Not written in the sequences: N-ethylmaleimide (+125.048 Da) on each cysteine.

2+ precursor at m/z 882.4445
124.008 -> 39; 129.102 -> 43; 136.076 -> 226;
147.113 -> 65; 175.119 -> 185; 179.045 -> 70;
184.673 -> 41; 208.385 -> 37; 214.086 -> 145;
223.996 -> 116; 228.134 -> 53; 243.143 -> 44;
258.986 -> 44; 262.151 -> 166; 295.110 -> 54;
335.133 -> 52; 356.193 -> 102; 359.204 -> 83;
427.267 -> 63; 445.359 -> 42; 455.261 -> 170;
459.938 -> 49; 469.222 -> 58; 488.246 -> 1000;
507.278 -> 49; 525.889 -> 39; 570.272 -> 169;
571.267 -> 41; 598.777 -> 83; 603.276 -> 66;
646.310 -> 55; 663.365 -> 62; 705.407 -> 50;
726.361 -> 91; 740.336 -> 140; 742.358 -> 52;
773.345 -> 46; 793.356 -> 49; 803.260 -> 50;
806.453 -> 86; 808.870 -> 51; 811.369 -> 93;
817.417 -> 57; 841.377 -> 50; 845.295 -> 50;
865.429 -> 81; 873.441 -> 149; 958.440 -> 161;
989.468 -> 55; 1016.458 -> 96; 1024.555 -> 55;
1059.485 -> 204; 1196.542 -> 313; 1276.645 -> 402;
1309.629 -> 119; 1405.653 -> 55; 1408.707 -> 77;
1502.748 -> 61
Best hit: LNQVLHTFAHDPESR
Chance of being right: 99%
Other contenders: -
Modified residues: none
Molecular formula: C77H118N24O24
Monoisotopic mass: 1762.8751 Da
Intensity explained: 63%
Cleavages seen: 12 of 14
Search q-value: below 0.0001
Protein match: Uncharacterized protein DmX (Rbcn-3A, Q24593)
Protein positions: 1344-1358
Stretches of unproven order: L1-N2, P12-E13
Explained peaks:
124.008 -> 39 unknown; 129.102 -> 43 unknown; 136.076 -> 226 unknown;
147.113 -> 65 unknown; 175.119 -> 185 y1; 179.045 -> 70 unknown;
184.673 -> 41 unknown; 208.385 -> 37 unknown; 214.086 -> 145 unknown;
223.996 -> 116 unknown; 228.134 -> 53 b2; 243.143 -> 44 unknown;
258.986 -> 44 unknown; 262.151 -> 166 y2; 295.110 -> 54 unknown;
335.133 -> 52 unknown; 356.193 -> 102 b3; 359.204 -> 83 unknown;
427.267 -> 63 a4; 445.359 -> 42 unknown; 455.261 -> 170 b4;
459.938 -> 49 unknown; 469.222 -> 58 unknown; 488.246 -> 1000 y4;
507.278 -> 49 unknown; 525.889 -> 39 unknown; 570.272 -> 169 unknown;
571.267 -> 41 unknown; 598.777 -> 83 y10++; 603.276 -> 66 y5;
646.310 -> 55 y11-H2O++; 663.365 -> 62 unknown; 705.407 -> 50 b6;
726.361 -> 91 unknown; 740.336 -> 140 y6; 742.358 -> 52 unknown;
773.345 -> 46 unknown; 793.356 -> 49 y7-H2O; 803.260 -> 50 unknown;
806.453 -> 86 b7; 808.870 -> 51 unknown; 811.369 -> 93 y7;
817.417 -> 57 unknown; 841.377 -> 50 unknown; 845.295 -> 50 unknown;
865.429 -> 81 unknown; 873.441 -> 149 prec-H2O++; 958.440 -> 161 y8;
989.468 -> 55 unknown; 1016.458 -> 96 unknown; 1024.555 -> 55 b9;
1059.485 -> 204 y9; 1196.542 -> 313 y10; 1276.645 -> 402 b11;
1309.629 -> 119 y11; 1405.653 -> 55 unknown; 1408.707 -> 77 y12;
1502.748 -> 61 b13

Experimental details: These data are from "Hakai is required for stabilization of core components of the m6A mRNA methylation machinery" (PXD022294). The sample is from Drosophila melanogaster. Sample details: strain: S2R+; material: cells; genotype: control knockdown (lacZ dsRNA). The digest was prepared with trypsin. Setup: Q Exactive Plus, HCD.